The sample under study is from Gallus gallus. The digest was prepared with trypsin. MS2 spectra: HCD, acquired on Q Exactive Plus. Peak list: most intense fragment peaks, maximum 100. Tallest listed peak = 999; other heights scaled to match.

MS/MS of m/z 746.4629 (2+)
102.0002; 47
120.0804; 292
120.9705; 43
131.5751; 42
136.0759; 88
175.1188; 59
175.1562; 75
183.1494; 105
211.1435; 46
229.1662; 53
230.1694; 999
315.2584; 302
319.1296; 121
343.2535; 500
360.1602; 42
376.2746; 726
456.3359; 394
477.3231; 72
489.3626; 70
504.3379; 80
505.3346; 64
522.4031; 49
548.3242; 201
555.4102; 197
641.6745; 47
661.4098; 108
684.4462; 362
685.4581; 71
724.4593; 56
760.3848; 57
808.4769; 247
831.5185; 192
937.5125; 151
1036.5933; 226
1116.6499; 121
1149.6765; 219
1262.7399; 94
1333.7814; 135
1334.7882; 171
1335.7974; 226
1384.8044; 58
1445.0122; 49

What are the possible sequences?
(tmt)-IIVEFLGDK(tmt)
Probability correct: 99%

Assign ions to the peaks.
{"imm(F)": 120.0804, "intact tag": 230.1694, "a_1": 315.2584, "b_1": 343.2535, "y_1": 376.2746, "b_2": 456.3359, "y_3": 548.3242, "b_3": 555.4102, "y_4": 661.4098, "b_4": 684.4462, "y_5": 808.4769, "b_5": 831.5185, "y_6": 937.5125, "y_7": 1036.5933, "b_8": 1116.6499, "y_8": 1149.6765}

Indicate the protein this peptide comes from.
Galectin (LGALS2, A0A8V0YUQ3), residues 148 to 156.